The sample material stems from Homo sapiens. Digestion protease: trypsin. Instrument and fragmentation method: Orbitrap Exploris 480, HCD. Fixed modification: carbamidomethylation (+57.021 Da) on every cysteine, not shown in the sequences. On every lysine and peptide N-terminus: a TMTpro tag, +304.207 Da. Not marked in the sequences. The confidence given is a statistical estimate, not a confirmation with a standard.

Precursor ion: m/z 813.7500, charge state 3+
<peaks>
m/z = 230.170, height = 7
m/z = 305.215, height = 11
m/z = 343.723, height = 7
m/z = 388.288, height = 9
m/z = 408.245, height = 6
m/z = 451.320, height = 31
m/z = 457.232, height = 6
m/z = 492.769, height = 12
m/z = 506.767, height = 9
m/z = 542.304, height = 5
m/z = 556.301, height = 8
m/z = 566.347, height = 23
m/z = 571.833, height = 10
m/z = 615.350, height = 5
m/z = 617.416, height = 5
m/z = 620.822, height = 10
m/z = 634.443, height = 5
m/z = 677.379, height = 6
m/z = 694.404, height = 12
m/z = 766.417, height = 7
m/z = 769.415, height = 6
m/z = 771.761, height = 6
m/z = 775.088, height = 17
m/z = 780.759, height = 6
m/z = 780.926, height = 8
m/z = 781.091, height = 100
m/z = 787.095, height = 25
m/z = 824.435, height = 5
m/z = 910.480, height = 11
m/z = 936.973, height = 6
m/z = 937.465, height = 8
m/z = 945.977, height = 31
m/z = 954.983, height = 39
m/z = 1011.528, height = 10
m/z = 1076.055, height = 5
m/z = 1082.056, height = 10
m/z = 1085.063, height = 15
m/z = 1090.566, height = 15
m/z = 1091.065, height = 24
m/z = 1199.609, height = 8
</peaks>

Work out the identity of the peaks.
451.320 is y1, 566.347 is y2, 694.404 is y3, 910.480 is y5, 1011.528 is y6, 1199.609 is y8, 617.416 is b2, 457.232 is b4 2+, 506.767 is b5 2+, 556.301 is b6 2+, 620.822 is b7 2+, 677.379 is y3-NH3, 343.723 is b3-H3PO4 2+, 408.245 is b4-H3PO4 2+, 571.833 is b7-H3PO4 2+, 615.350 is b8-H3PO4 2+, 780.926 is b11-H3PO4 2+, 824.435 is b12-H3PO4 2+, 945.977 is b14-H3PO4 2+, 781.091 is parent-H3PO4 3+, 305.215 is intact tag

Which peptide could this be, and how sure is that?
#1 RRS[Phospho]EVVESTTESQDK (99%)

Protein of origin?
Telomere-associated protein RIF1 (RIF1, Q5UIP0), residues 1420 to 1434.

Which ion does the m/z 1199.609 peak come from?
Ion y8 is the peak at m/z 1199.609: the last 8 residues (STTESQDK), charge 1+.

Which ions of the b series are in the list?
b2, b4, b5, b6 and b7.

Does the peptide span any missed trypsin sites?
The count is 2, after R1 and R2.